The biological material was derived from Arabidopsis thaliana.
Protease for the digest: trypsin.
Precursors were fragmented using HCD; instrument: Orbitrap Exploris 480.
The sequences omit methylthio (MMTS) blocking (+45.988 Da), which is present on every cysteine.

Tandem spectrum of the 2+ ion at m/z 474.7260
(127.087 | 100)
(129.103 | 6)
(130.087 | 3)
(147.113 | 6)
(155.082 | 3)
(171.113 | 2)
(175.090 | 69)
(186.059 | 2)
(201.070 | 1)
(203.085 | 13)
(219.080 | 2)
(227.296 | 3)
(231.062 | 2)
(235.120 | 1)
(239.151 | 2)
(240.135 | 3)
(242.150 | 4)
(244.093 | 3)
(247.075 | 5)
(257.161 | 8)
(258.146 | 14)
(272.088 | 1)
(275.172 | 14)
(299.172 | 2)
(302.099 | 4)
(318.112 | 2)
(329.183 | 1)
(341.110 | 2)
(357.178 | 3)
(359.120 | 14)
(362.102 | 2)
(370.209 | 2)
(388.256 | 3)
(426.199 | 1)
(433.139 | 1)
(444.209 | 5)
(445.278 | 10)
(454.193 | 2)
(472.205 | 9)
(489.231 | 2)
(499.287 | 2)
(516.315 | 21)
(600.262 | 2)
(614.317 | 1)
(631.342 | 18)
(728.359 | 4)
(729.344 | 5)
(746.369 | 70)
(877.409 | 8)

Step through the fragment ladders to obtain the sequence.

Since the precursor at m/z 474.7260 has charge 2+, its neutral mass is 947.437 Da.

y series, C-terminal residue first, counted from water plus a proton (19.018):
y1 147.113: +128.095 = K
y2 275.172: +128.059 = Q
y3 388.256: +113.084 = L/I
y4 445.278: +57.022 = G
y5 516.315: +71.037 = A
y6 631.342: +115.027 = D
y7 746.369: +115.027 = D
y8 877.409: +131.040 = M
From the final y ion to the full peptide (MH+): 71.04 = A

b ladder, read from the N-terminal end, beginning with a proton (1.007):
b2 203.085: +202.078 = possibly A + M, or D + S, or T + T
b3 318.112: +115.027 = D
b4 433.139: +115.027 = D

The peptide comes out as AMDDAGLQK, calculated mass 947.438 Da. The steps do not tell L from I, so the letters chosen there are not shown by the ladders.

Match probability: 0.99
Ions assigned: 746.369 (y7), 175.090 (a2), 516.315 (y5), 631.342 (y6), 258.146 (y2-NH3), 275.172 (y2), 359.120 (int. DDAG), 203.085 (b2), 445.278 (y4), 877.409 (y8), 257.161 (y2-H2O), 129.103 (y1-H2O), 147.113 (y1), 729.344 (y7-NH3), 247.075 (int. MD), 242.150 (int. LQ), 302.099 (int. DDA), 728.359 (y7-H2O), 388.256 (y3), 357.178 (int. DAGL), 244.093 (int. DAG), 130.087 (y1-NH3), 362.102 (int. MDD), 318.112 (b3), 171.113 (int. GL), 219.080 (int. MD-CO), 231.062 (int. DD), 299.172 (int. GLQ), 370.209 (int. AGLQ), 499.287 (y5-NH3), 614.317 (y6-NH3), 433.139 (b4)